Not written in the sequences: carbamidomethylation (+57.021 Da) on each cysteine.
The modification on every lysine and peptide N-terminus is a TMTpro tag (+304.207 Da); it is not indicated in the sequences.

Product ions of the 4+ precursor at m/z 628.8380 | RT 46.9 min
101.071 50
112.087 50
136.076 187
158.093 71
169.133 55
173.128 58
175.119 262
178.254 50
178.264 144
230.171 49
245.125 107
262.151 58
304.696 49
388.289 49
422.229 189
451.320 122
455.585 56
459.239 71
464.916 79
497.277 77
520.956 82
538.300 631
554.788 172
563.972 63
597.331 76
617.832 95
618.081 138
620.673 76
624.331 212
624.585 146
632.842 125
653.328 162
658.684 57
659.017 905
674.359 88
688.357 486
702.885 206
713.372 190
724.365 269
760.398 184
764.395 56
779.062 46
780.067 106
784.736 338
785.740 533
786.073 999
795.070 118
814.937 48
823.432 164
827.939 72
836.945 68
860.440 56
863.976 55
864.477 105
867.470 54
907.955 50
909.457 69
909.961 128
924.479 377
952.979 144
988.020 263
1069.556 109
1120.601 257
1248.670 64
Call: FRGQAEDRQPVTVADYISR
Conf.: 99%
Modifications: only the fixed ones
Chemical formula: C103[13C]7H175N31[15N]2O34
Theoretical neutral mass: 2511.3155 Da
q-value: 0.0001
Protein match: RNA-binding protein FXR1 (Fxr1, Q61584)
Species: Mus musculus
Neutral mass: 2511.323 Da
Peak assignments: 659.017 = b15³⁺ | 538.300 = y4 | 688.357 = b9-NH3²⁺ | 924.479 = y8 | 724.365 = y6 | 988.020 = b15²⁺ | 175.119 = y1 | 1120.601 = y10 | 624.331 = p-H2O⁴⁺ | 702.885 = y12²⁺ | 713.372 = b16³⁺ | 422.229 = b8³⁺ | 136.076 = imm(Y) | 760.398 = y13²⁺ | 554.788 = b7²⁺ | 823.432 = y7 | 653.328 = y5 | 624.585 = p-NH3⁴⁺ | 952.979 = y17²⁺ | 632.842 = b8²⁺ | 1069.556 = b16²⁺ | 245.125 = y2-NH3 | 464.916 = b9³⁺ | 497.277 = b6²⁺ | 620.673 = b14³⁺ | 158.093 = y1-NH3 | 836.945 = b12-NH3²⁺ | 1248.670 = y11 | 563.972 = b12³⁺ | 262.151 = y2 | 860.440 = y15²⁺ | 101.071 = imm(Q) | 112.087 = imm(R-NH3) | 304.696 = b2²⁺

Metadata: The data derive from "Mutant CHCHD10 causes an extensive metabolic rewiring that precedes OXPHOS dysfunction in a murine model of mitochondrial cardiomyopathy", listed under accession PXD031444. The sample under study is from Mus musculus. Conditions of this sample: material: heart. enzyme=trypsin. The fragmentation method was HCD, and the measurements were made on Orbitrap Fusion Lumos.